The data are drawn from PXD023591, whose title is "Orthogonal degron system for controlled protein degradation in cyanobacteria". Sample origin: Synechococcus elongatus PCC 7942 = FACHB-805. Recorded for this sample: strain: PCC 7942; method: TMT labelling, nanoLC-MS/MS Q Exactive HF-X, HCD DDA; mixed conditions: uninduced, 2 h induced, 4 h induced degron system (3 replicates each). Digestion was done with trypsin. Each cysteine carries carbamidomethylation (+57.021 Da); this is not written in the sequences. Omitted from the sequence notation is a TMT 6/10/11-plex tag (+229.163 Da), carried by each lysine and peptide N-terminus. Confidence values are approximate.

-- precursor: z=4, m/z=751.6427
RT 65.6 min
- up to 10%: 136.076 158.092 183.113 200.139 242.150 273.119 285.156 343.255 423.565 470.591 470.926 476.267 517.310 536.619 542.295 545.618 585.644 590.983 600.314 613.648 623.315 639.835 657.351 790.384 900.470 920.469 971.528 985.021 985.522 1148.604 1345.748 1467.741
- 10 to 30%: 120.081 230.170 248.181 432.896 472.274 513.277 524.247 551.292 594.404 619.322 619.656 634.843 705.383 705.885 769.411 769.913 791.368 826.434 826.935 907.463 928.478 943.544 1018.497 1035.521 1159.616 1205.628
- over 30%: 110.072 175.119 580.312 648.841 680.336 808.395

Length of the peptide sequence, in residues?
Residues: 24.

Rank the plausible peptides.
{"VREITDTDHLQNFGIQVQGVSFDR": "99%"}

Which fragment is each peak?
110.07	immonium H
120.08	immonium F
158.09	y1-NH3
175.12	y1
230.17	tag ion
242.15	int(LQ)
273.12	y2-NH3
285.16	int(VQG)
432.90	b9 3+
470.59	b10 3+
470.93	b10 3+ M+1
472.27	b6 2+
513.28	b11 3+
524.25	y4
551.29	b12 3+
580.31	b8 2+
600.31	b13 3+
619.32	b14 3+
619.66	b14 3+ M+1
623.32	y5
639.84	b9-H2O 2+
648.84	b9 2+
680.34	y6
705.38	b10 2+
705.89	b10 2+ M+1
769.41	b11 2+
769.91	b11 2+ M+1
790.38	y7-H2O
791.37	y7-NH3
808.40	y7
826.43	b12 2+
826.94	b12 2+ M+1
907.46	y8
928.48	b14 2+
943.54	b6
985.02	b15 2+
985.52	b15 2+ M+1
1018.50	y9-NH3
1035.52	y9
1148.60	y10
1159.62	b8
1205.63	y11

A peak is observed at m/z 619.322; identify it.
The signal at m/z 619.322 is annotated b14 3+: the first 14 residues (VREITDTDHLQNFG), charge 3+.